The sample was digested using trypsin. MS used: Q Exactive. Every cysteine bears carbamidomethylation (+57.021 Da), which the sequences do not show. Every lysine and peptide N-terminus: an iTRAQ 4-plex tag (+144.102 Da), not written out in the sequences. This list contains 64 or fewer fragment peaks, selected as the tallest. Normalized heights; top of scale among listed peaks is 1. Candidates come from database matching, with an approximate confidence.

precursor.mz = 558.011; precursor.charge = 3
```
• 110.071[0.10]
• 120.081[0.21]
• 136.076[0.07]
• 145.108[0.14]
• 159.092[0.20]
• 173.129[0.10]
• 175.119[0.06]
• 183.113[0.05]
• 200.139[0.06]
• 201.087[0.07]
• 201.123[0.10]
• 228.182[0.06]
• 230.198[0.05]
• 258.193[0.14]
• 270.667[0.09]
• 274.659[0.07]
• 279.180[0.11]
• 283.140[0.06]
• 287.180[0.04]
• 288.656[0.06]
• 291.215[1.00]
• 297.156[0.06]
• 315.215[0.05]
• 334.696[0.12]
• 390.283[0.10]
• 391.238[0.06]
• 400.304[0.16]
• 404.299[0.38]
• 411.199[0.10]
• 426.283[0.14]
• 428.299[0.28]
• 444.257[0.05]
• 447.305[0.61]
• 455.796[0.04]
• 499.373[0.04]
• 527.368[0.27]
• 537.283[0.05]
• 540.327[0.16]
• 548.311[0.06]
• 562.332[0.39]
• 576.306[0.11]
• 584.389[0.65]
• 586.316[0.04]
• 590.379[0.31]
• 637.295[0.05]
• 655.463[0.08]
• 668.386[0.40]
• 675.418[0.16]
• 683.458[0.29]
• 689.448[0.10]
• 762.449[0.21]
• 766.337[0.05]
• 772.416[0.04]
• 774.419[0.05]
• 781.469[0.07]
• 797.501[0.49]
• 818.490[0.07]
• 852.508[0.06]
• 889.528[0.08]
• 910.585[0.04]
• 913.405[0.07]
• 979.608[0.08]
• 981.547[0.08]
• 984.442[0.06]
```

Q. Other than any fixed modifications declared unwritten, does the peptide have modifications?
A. None.

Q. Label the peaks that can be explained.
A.
intact tag	145.11
internal-LS-CO	173.13
internal-LS-H2O	183.11
internal-LS	201.12
a1	230.20
b1	258.19
y1	291.22
b2	315.22
y2	390.28
a3	400.30
b3	428.30
y3	447.31
a4	499.37
b4	527.37
y4	562.33
b5	584.39
a6	655.46
y5	675.42
b6	683.46
y6	762.45
b7	797.50
b8	910.59
b9-H2O	979.61

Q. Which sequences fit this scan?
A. LGLVGVNLSLDGVK
Assignment confidence: 99%
Lower-ranked matches: none in contention

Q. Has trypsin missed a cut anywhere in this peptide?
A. None were missed.

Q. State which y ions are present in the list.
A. y1, y2, y3, y4, y5 and y6.

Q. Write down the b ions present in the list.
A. b1, b2, b3, b4, b5, b6, b7 and b8.